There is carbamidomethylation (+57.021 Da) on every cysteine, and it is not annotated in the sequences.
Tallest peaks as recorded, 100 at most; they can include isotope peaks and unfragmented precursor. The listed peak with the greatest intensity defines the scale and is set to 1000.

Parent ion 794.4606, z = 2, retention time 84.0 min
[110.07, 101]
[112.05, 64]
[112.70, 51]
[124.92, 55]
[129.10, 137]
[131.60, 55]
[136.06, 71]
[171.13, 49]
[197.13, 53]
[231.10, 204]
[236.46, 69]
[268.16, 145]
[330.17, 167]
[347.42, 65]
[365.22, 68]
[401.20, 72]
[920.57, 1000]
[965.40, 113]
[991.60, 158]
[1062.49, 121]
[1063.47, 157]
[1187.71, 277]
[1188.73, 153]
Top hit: TEVAPVAPPAVVAPAAK
Assignment confidence: high
Modifications: none
Calculated mass: 1586.9032 Da
Precursor error: +2.2 ppm
Matched intensity: 67%
Cleavages seen: 5 of 16
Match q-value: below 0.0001
Observed mass: 1586.907 Da
Order not shown by the fragments: T1-E2, P5-V6, P8-K17
Peak assignments:
| m/z | ion |
|---|---|
| 129.10 | y1-H2O |
| 197.13 | int. PV |
| 231.10 | b2 |
| 268.16 | int. VAP |
| 330.17 | b3 |
| 365.22 | int. PVAP |
| 401.20 | b4 |
| 920.57 | y10 |
| 991.60 | y11 |
| 1187.71 | y13 |

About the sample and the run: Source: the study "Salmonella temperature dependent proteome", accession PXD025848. Organism(s): Salmonella enterica subsp. enterica serovar Typhimurium str. 14028S. Peptides were generated by digestion with trypsin. Mass spectrometer: Q Exactive.